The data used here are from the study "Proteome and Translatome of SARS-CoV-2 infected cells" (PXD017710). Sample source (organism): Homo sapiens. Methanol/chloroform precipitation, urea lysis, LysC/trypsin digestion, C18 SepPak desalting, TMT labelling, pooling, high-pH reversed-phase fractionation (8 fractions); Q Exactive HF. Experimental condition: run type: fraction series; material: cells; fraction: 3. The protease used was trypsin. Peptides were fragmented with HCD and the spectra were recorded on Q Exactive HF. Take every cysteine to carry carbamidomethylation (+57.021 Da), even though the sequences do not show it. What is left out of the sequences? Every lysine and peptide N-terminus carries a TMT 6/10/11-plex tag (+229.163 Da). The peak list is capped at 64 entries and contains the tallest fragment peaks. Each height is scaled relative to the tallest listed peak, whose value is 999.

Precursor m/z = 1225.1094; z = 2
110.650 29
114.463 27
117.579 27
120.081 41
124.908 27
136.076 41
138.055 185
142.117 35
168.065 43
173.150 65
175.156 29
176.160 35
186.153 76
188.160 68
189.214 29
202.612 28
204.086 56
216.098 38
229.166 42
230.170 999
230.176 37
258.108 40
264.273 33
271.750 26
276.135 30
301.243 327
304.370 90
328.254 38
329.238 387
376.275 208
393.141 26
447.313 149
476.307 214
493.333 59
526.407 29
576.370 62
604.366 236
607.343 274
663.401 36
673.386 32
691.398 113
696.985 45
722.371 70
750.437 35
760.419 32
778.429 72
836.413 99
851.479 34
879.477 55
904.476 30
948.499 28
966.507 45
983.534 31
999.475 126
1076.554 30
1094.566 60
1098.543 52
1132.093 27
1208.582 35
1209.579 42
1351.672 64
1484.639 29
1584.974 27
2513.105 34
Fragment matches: 376.275 = y1, 447.313 = y2, 607.343 = y3, 722.371 = y4, 836.413 = y5, 999.475 = y6, 1098.543 = y7, 329.238 = b1, 476.307 = b2, 604.366 = b3, 691.398 = b4, 778.429 = b5, 879.477 = b6, 966.507 = b7, 1094.566 = b8, 1351.672 = b10, 1208.582 = y8-H2O, 1209.579 = y8-NH3, 673.386 = b4-H2O, 760.419 = b5-H2O, 948.499 = b7-H2O, 1076.554 = b8-H2O, 301.243 = a1, 576.370 = a3, 663.401 = a4, 750.437 = a5, 851.479 = a6, 216.098 = internal QS, 258.108 = internal QE, 276.135 = internal FQ, 393.141 = internal YND, 120.081 = imm. F, 136.076 = imm. Y, 230.170 = whole tag
Rank 1: VFQSSTSQEQVYNDCAK (prob. 99%)
Modified residues: only the fixed ones | Elemental formula: C99[13C]8H167N25[15N]2O36S | Precursor error: +1.9 ppm | Matched intensity: 76% | Bonds covered: 15 of 16 | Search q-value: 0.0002